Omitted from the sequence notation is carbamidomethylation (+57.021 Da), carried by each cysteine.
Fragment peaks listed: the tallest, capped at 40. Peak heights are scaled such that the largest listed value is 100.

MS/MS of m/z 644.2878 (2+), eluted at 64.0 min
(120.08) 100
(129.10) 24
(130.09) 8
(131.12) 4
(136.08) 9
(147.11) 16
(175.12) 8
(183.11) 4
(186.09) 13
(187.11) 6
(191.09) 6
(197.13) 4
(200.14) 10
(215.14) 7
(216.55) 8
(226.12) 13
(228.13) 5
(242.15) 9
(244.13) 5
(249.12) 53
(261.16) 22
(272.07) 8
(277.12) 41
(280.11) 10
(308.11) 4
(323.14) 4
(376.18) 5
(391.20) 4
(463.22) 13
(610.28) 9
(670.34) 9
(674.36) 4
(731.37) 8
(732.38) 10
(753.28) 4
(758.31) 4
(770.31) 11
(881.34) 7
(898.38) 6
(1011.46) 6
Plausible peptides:
#1 FEIQCFSDNK (99%)
Elemental formula: C56H82N14O19S
Theoretical neutral mass: 1286.5601 Da
Precursor mass error: +0.7 ppm
Backbone bonds with an ion: 8 of 9
Taxon: Proteus mirabilis
What each peak is:
m/z 147.11: y1
m/z 261.16: y2
m/z 376.18: y3
m/z 463.22: y4
m/z 610.28: y5
m/z 770.31: y6
m/z 898.38: y7
m/z 1011.46: y8
m/z 277.12: b2
m/z 129.10: y1-H2O
m/z 130.09: y1-NH3
m/z 244.13: y2-NH3
m/z 753.28: y6-NH3
m/z 881.34: y7-NH3
m/z 249.12: a2
m/z 242.15: int. IQ
m/z 280.11: int. CF-CO
m/z 308.11: int. CF
m/z 120.08: imm. F

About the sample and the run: Species in the dataset: Candida albicans and Proteus mirabilis HI4320. Sample details: strain: HI4320; medium: KBM cell culture medium; treatment: none (unconditioned medium); time: 5 h. The digest was prepared with trypsin. Instrument of acquisition: Q Exactive HF.